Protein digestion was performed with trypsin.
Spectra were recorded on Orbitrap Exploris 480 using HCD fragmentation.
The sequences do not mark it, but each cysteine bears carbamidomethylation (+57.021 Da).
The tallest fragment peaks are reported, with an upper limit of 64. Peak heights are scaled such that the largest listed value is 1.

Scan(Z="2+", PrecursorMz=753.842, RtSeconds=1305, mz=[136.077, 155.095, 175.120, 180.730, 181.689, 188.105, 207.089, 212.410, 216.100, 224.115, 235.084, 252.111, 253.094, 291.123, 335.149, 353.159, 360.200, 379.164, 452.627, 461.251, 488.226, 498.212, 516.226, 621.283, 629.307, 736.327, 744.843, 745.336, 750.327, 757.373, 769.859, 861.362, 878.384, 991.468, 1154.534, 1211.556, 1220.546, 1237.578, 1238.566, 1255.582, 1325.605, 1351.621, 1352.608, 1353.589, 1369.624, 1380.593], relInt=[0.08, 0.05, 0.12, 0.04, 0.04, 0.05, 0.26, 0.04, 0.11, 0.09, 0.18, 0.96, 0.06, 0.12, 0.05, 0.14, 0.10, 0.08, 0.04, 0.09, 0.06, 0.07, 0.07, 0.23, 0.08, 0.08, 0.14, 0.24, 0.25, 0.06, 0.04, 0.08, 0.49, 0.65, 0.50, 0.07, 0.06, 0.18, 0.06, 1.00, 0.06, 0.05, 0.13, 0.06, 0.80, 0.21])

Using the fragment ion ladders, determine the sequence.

A neutral mass of 1505.669 Da follows from the precursor at m/z 753.842 with charge 2+.

y series read C-terminus first; origin at water plus a proton (19.018):
y1 175.120: +156.102 = R
y3 360.200: +185.080 = a gap, perhaps A + N, or G + Q
y4 461.251: +101.051 = T
y5 621.283: +160.032 = C(+57.02)
y6 750.327: +129.044 = E
y7 878.384: +128.057 = Q
y8 991.468: +113.084 = L/I
y9 1154.534: +163.066 = Y
y10 1255.582: +101.048 = T
y11 1369.624: +114.042 = N
Last y ion to whole peptide (MH+): 137.05 = H

b ions: N-terminus first, starting mass one proton (1.007):
b2 252.111: +251.104 = a gap, perhaps H + N
b3 353.159: +101.048 = T
b4 516.226: +163.067 = Y
b5 629.307: +113.081 = L/I
b6 757.373: +128.066 = Q

These steps get as far as HNTYLQECT<gap 185.080>R, leaving the gaps open. Mass does not tell L from I, so L stands for either.

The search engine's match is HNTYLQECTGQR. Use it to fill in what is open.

GQ accounts for the 185.080 gap (calc. 185.080).
Calculated mass 1505.668 Da; observed 1505.669 Da.

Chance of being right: 99%
Peak assignments: 136.077: imm(Y), 175.120: y1, 188.105: int. NT-CO, 216.100: int. NT, 224.115: a2, 235.084: b2-NH3, 252.111: b2, 335.149: b3-H2O, 353.159: b3, 360.200: y3, 379.164: int. NTY, 461.251: y4, 488.226: a4, 498.212: b4-H2O, 516.226: b4, 621.283: y5, 629.307: b5, 744.843: parent-H2O++, 745.336: parent-NH3++, 750.327: y6, 757.373: b6, 861.362: y7-NH3, 878.384: y7, 991.468: y8, 1154.534: y9, 1237.578: y10-H2O, 1238.566: y10-NH3, 1255.582: y10, 1351.621: y11-H2O, 1352.608: y11-NH3, 1369.624: y11